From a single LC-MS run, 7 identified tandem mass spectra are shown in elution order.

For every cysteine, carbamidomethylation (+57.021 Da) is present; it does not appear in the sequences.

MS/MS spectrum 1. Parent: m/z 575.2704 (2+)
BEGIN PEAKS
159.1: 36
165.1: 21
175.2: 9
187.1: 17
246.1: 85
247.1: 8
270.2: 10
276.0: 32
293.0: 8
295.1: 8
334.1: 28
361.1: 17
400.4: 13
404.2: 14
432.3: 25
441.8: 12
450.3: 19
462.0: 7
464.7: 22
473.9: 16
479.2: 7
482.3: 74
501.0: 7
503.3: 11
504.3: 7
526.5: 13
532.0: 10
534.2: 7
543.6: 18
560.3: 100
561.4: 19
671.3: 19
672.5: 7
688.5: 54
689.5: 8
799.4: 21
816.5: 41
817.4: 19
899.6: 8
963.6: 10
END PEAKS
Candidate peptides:
1. SVM[+15.9949]QQGAADAR (prob. 0.99)
PTMs: oxidation on M3
Bond coverage: 10 of 10
Order not fixed by the main ion series: none
Peak assignments: y1 at 175.2, y2 at 246.1, y3 at 361.1, y4 at 432.3, y5 at 503.3, y6 at 560.3, y7 at 688.5, y8 at 816.5, y9 at 963.6, y9(2+) at 482.3, y10(2+) at 532.0, b2 at 187.1, b3 at 334.1, b4 at 462.0, y7-17 at 671.3, y8-17 at 799.4, a2 at 159.1, y6 isotope at 561.4, y7-17 isotope at 672.5, y7 isotope at 689.5, y8 isotope at 817.4

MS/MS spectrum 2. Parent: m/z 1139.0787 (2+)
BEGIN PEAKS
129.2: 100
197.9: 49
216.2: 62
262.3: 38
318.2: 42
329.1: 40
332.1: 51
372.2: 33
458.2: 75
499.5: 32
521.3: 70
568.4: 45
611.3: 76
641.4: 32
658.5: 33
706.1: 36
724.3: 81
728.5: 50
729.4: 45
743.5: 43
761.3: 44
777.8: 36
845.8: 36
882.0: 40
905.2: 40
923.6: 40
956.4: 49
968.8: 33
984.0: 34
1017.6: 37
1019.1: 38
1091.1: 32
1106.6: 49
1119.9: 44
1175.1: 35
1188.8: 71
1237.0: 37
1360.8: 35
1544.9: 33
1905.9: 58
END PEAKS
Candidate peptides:
1. GVSKPVSFDATFNQAGVNPVDK (prob. 0.90)
PTMs: none
Bond coverage: 9 of 21
Order not fixed by the main ion series: G1-S3, S7-D9, A10-T11, F12-A15, G16-N18, P19-V20, D21-K22
Peak assignments: y2 at 262.3, y4 at 458.2, y7 at 728.5, y11 at 1188.8, y13 at 1360.8, y17(2+) at 905.2, y18 at 1905.9, y19(2+) at 1017.6, b4 at 372.2, b6 at 568.4, a2 at 129.2, a3 at 216.2

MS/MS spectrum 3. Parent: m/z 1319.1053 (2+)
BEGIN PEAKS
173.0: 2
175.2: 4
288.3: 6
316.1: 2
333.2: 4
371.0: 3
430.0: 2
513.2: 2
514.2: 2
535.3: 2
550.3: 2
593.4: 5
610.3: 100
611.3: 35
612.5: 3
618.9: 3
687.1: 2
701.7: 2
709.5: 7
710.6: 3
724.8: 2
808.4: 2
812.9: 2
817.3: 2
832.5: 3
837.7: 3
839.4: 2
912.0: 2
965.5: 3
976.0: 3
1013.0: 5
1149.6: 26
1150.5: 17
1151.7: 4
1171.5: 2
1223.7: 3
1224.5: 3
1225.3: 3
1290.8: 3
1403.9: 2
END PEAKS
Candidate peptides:
1. LDNSADDDDDSAGGPNLQQVPPQLR (prob. 0.90)
PTMs: none
Bond coverage: 8 of 24
Order not fixed by the main ion series: L1-A12, G13-L17, P22-Q23
Peak assignments: y1 at 175.2, y2 at 288.3, y4 at 513.2, y5 at 610.3, y6 at 709.5, y7 at 837.7, y8 at 965.5, y13 at 1403.9, y5-17 at 593.4, y5 isotope at 611.3, y6 isotope at 710.6

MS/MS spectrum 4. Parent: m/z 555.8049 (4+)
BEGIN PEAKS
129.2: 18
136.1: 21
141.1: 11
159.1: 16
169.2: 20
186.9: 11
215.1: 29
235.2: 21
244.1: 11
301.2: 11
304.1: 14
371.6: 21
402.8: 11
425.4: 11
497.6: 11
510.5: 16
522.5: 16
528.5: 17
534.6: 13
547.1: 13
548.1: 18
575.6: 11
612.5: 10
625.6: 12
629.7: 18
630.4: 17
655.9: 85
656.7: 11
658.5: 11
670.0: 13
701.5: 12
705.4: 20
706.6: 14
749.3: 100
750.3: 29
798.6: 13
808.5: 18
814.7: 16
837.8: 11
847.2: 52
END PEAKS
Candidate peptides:
1. IEATLPVSVSEVVAERDHLR (prob. 0.90)
PTMs: none
Bond coverage: 7 of 19
Order not fixed by the main ion series: I1-L5, E11-D17, H18-R20
Peak assignments: y3 at 425.4, y10(2+) at 612.5, y11(2+) at 655.9, y12(2+) at 705.4, y13(2+) at 749.3, y14(2+) at 798.6, y15(2+) at 847.2, y6-17 at 808.5, a2 at 215.1

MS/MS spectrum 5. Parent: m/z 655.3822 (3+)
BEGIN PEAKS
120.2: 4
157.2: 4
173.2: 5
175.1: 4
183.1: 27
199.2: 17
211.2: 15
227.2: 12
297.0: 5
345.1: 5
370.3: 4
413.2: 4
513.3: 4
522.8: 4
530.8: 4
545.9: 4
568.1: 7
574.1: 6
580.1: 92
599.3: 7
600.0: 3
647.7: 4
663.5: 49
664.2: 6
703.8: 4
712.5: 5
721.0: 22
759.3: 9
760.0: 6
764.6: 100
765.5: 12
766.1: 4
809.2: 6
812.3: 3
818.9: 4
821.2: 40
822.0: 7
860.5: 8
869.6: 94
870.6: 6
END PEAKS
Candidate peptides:
1. LIPLSDGAGEIVALGAGVRR (prob. 0.90)
PTMs: none
Bond coverage: 7 of 19
Order not fixed by the main ion series: G7-A8, G9-R19
Peak assignments: y1 at 175.1, y12(2+) at 599.3, y14(2+) at 663.5, y15(2+) at 721.0, y16(2+) at 764.6, y17(2+) at 821.2, y18(2+) at 869.6, y18(3+) at 580.1, b2 at 227.2, a2 at 199.2, b17-18(2+) or b17-17(2+) at 759.3

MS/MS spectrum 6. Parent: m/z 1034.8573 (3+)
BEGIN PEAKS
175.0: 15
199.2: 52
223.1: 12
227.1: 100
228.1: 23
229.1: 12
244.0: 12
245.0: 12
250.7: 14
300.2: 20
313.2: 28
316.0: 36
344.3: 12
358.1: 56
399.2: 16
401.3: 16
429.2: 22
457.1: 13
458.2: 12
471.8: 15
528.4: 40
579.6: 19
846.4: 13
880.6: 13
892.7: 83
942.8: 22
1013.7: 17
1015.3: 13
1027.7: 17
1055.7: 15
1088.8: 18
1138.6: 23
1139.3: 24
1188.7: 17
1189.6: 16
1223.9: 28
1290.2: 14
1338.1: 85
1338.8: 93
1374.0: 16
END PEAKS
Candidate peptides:
1. LLMAPMAVTGQEAVGSMGSDTPLSALSDKPK (prob. 0.90)
PTMs: none
Bond coverage: 8 of 30
Order not fixed by the main ion series: P5-M6, A7-V14, G15-T21, P22-A25, L26-K29, P30-K31
Peak assignments: y2 at 244.0, y6(2+) at 344.3, y10 at 1055.7, y10(2+) at 528.4, y17(2+) at 846.4, y25(2+) at 1223.9, y27(2+) at 1338.1, b2 at 227.1, b3 at 358.1, b4 at 429.2, a2 at 199.2, a4 at 401.3, y23(2+) or y11-18 at 1138.6

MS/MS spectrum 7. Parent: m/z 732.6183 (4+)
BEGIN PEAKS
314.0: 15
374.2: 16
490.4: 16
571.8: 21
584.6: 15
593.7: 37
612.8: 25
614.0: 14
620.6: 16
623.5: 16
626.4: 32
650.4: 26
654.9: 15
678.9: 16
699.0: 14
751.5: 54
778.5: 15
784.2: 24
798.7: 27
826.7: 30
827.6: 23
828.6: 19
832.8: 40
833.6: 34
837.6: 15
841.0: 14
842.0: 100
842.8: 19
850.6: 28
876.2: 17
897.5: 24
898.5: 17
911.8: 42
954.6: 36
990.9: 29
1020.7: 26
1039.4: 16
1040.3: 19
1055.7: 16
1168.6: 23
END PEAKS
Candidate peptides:
1. DSDDRPRPPNWQMSPQAVVTYLLGGK (prob. 0.90)
PTMs: none
Bond coverage: 7 of 25
Order not fixed by the main ion series: D1-M13, P15-Q16, A17-V18, Y21-L22, L23-K26
Peak assignments: y4 at 374.2, y6 at 650.4, y7 at 751.5, y8 at 850.6, y10 at 1020.7, y12(2+) at 623.5, b13(2+) at 798.7, b14(2+) at 842.0, b16(2+) at 954.6, b18(2+) at 1039.4, y22(3+) or b14-18(2+) at 832.8

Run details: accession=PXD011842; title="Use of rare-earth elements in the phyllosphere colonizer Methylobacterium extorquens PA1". The sample was obtained from Methylorubrum extorquens PA1. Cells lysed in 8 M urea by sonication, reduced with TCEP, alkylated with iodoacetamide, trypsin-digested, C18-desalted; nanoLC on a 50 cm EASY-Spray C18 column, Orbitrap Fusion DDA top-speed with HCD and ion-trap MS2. The sample: strain: PA1; material: bacterial cells. Proteins were proteolysed with trypsin. The spectra come from Orbitrap Fusion, and fragmentation was by HCD. The fragment scans are low resolution (about ±0.5 m/z).